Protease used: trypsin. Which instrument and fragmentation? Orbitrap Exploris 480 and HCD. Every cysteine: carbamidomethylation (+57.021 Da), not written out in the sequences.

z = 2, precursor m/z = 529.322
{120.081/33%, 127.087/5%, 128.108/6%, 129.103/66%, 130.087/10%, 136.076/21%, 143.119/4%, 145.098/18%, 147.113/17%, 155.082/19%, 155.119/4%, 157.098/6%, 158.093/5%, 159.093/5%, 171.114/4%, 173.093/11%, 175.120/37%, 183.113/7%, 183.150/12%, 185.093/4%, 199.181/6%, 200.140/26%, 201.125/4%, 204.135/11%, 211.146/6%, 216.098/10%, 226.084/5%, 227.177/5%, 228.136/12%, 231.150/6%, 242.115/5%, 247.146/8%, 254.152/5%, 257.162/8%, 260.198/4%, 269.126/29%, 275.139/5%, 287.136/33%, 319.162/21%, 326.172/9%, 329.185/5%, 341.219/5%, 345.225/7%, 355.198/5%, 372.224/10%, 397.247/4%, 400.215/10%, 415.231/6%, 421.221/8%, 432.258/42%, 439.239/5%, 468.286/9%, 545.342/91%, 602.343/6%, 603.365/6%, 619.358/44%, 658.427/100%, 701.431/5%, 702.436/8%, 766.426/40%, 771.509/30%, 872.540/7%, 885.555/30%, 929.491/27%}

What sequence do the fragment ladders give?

In neutral form, the 2+ precursor at m/z 529.322 has a mass of 1056.629 Da.

Here is the y series, read from the C-terminus and starting from water plus a proton (19.018):
y1 175.120: +156.102 = R
y3 345.225: +170.105 = a gap that may be A + V, or G + L/I (this step gives no order)
y4 432.258: +87.033 = S
y5 545.342: +113.084 = L/I
y6 658.427: +113.085 = L/I
y7 771.509: +113.082 = L/I
y8 885.555: +114.046 = N
MH+ minus the last y ion: 172.08 = a gap that may be A + T (this step gives no order)

Reading the b ions from the N-terminus, with a proton (1.007) as the start:
b2 173.093: +172.086 = a gap that may be A + T (this step gives no order)
b3 287.136: +114.043 = N

That gives [172.086]NLLLS[170.105]R; these steps do not settle the rest. Read L as L or I.

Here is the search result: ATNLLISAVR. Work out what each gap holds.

172.086: AT, 172.085 by calculation
170.105: AV, 170.106 by calculation
The peptide's calculated mass is 1056.629 Da.

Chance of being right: 0.99
Fragment assignments:
y(1): 175.12
y(3): 345.23
y(4): 432.26
y(5): 545.34
y(6): 658.43
y(7): 771.51
y(8): 885.56
b(2): 173.09
b(3): 287.14
y(1)-NH3: 158.09
y(2)-NH3: 257.16
y(4)-NH3: 415.23
b(2)-H2O: 155.08
b(3)-H2O: 269.13
a(2): 145.10
int. AV-CO: 143.12
int. AV: 171.11
int. IS-H2O: 183.11
int. LL-CO: 199.18
int. NL-CO: 200.14
int. IS: 201.13
int. TN: 216.10
int. LL: 227.18
int. NL: 228.14
int. TNL: 329.19
int. NLL: 341.22
Probable co-eluting peptide: KYFPLSFR/2 at m/z 529.30, with b(3) 439.24, y(5) 619.36, y(6) 766.43, y(7) 929.49